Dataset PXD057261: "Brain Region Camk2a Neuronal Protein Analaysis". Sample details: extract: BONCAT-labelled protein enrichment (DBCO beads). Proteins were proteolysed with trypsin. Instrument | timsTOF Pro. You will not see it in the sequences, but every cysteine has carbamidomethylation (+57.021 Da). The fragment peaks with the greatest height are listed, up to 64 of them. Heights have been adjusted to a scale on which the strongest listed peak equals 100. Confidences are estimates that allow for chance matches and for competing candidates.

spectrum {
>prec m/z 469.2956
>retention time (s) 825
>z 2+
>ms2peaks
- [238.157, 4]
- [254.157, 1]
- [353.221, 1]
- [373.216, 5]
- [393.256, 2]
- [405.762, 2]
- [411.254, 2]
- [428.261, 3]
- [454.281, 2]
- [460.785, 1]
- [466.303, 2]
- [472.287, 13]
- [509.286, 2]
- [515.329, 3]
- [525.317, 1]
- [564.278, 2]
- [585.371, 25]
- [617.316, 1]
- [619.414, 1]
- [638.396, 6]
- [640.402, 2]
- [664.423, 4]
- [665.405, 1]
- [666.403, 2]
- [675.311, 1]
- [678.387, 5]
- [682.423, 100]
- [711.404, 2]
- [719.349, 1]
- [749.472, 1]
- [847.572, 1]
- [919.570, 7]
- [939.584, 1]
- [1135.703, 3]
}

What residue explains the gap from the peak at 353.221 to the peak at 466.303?
Observed difference: 113.082. Matching residue: leucine or isoleucine (L/I). Residue mass: 113.084.

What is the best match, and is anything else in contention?
[Formyl]-VKPIVTPR (90%)

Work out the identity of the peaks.
y(3) (373.22), y(4) (472.29), y(5) (585.37), y(6) (682.42), y(7)^2 (405.76), b(3) (353.22), b(4) (466.30), y(4)-18 (454.28), y(6)-17 (665.41), b(2)-18 (238.16), precursor-17^2 (460.79)

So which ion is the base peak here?
m/z 682.423, ion y(6), the last 6 residues (PIVTPR), charge 1+.

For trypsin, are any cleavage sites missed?
No, none.

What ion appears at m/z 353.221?
m/z 353.221: b(3), the first 3 residues (VKP), charge 1+.